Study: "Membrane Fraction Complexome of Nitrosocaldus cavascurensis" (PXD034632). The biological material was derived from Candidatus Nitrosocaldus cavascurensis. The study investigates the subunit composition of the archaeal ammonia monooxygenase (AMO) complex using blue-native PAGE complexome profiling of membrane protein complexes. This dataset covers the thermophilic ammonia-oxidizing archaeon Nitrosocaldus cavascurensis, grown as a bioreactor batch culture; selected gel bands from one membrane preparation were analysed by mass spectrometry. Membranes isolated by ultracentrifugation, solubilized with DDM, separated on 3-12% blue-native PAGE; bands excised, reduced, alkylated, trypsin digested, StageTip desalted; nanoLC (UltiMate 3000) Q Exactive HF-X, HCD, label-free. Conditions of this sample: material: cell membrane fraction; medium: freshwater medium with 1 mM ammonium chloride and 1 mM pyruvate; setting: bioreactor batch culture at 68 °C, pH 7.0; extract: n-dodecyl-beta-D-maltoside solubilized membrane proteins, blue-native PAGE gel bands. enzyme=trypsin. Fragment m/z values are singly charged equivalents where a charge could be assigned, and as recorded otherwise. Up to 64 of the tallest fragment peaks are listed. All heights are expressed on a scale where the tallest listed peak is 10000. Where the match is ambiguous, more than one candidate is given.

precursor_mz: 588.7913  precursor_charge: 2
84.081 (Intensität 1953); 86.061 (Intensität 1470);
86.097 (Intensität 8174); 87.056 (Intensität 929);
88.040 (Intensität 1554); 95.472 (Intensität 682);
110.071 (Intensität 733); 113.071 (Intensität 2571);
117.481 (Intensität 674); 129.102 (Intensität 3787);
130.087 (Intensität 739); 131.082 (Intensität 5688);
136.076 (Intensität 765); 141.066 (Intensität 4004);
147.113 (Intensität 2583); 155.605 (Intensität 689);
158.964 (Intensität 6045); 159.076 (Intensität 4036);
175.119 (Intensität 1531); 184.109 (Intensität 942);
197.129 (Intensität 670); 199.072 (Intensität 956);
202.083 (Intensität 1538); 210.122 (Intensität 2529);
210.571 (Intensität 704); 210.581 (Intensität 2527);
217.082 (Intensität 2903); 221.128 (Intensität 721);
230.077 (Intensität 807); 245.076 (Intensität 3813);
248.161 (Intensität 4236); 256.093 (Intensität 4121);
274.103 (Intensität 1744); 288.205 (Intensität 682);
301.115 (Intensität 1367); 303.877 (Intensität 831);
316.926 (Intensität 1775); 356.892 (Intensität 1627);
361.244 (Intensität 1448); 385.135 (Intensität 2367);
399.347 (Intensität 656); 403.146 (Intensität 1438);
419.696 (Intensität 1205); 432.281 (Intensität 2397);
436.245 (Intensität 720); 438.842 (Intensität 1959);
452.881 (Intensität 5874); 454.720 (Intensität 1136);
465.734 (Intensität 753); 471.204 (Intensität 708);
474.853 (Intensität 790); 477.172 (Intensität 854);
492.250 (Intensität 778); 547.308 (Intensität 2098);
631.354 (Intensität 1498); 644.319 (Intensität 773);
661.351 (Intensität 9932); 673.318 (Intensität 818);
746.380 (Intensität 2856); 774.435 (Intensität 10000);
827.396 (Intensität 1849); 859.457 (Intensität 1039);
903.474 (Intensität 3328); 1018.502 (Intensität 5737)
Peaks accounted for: 84.081 is K-NH3 immonium | 86.097 is L/I immonium | 87.056 is N immonium | 88.040 is D immonium | 129.102 is y1-H2O | 130.087 is y1-NH3 | 131.082 is a2 | 141.066 is b2-H2O | 147.113 is y1 | 159.076 is b2 | 199.072 is TD-H2O internal | 202.083 is ND-CO internal | 217.082 is TD internal | 230.077 is ND internal | 245.076 is DE internal | 248.161 is y2 | 256.093 is b3-H2O | 274.103 is b3 | 301.115 is NDA internal | 361.244 is y3 | 385.135 is b4-H2O | 403.146 is b4 | 432.281 is y4 | 547.308 is y5 | 644.319 is y6-NH3 | 661.351 is y6 | 774.435 is y7 | 903.474 is y8 | 1018.502 is y9
Top candidate: GTDELNDALTK
P(correct): 99%
Modifications: none | Molecular formula: C48H81N13O21 | Monoisotopic mass: 1175.5670 Da | Precursor mass error: +0.9 ppm | Bond coverage: 9 of 10 | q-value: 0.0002 | Source protein: Phasin family protein (NCAV_1536, A0A2K5ASU2) | Protein positions: 78-88 | Order not fixed by the main ion series: G1-T2